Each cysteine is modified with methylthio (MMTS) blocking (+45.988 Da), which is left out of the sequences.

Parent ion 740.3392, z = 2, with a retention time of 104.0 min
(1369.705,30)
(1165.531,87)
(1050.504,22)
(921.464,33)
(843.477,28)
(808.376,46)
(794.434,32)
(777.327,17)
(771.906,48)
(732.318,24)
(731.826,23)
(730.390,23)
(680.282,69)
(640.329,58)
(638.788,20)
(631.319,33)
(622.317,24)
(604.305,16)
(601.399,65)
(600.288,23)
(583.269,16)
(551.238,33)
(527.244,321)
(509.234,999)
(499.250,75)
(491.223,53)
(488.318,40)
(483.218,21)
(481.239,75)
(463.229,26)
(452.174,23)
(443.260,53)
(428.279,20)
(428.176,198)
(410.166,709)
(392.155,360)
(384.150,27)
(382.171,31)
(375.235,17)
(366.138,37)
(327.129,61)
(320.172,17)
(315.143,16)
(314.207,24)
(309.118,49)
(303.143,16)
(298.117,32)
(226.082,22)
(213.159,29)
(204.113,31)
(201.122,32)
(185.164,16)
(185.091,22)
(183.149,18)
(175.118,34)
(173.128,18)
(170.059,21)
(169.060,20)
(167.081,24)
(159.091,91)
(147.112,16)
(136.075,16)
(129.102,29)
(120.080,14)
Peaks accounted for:
y1: 175.118
y3: 452.174
y4: 551.238
y5: 680.282
y6: 808.376
y7: 921.464
y8: 1050.504
y9: 1165.531
y9^2: 583.269
b2: 315.143
y10-NH3^2: 638.788
b2-NH3: 298.117
p-NH3^2: 731.826
imm. W: 159.091
Top hit: WQDELKEVCQR
Match probability: 90%
Chemical formula: C62H98N18O20S2; Theoretical neutral mass: 1478.6646 Da; Precursor error: -0.5 ppm; Intensity explained: 12%; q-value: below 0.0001; Order not fixed by the main ion series: W1-Q2, C9-Q10

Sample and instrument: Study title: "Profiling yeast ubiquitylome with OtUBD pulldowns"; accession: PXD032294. Species sampled: Saccharomyces cerevisiae. Recorded for this sample: material: whole cell lysate, affinity pulldown eluate; medium: YPD; time: mid-exponential phase. Proteins were digested with trypsin. Analysis was carried out on Q Exactive.